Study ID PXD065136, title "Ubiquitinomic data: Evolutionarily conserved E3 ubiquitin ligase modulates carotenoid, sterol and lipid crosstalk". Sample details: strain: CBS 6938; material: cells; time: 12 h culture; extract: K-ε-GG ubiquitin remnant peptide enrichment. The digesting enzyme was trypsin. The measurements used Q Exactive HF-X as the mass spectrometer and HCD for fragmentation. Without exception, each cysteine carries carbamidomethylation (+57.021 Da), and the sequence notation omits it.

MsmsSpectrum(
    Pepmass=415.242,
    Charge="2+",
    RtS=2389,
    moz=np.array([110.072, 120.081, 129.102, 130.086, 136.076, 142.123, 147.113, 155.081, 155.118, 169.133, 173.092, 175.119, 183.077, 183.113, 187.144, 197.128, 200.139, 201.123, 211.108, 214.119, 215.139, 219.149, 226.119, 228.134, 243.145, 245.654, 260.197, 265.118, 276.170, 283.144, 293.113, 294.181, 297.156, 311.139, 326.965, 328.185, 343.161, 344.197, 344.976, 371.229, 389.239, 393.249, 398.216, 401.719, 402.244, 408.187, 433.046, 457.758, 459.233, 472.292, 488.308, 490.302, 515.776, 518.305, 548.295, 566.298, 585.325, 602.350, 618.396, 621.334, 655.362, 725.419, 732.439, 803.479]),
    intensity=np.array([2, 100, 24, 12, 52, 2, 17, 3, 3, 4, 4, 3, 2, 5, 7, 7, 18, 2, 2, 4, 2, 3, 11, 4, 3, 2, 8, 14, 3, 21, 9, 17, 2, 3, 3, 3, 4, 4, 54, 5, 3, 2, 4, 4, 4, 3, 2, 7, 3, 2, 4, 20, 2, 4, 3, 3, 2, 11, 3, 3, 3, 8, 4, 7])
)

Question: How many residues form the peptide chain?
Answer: Its length is 7 residues.

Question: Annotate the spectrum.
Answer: 147.113 [y1 +K] | 260.197 [y2 +L] | 389.239 [y3 +E] | 488.308 [y4 +V] | 602.350 [y5 +N] | 228.134 [b2 +NL] | 129.102 [y1-H2O] | 130.086 [y1-NH3] | 371.229 [y3-H2O] | 585.325 [y5-NH3] | 211.108 [b2-NH3] | 200.139 [a2]

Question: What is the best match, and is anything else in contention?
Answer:
  NLNVELK 0.99
Another precursor seems to contribute: FYEANKPVFK, 3+, precursor 414.89. Ions: 294.181 [y2] | 311.139 [b2] | 393.249 [y3] | 490.302 [y4] | 618.396 [y5] | 732.439 [y6] | 803.479 [y7]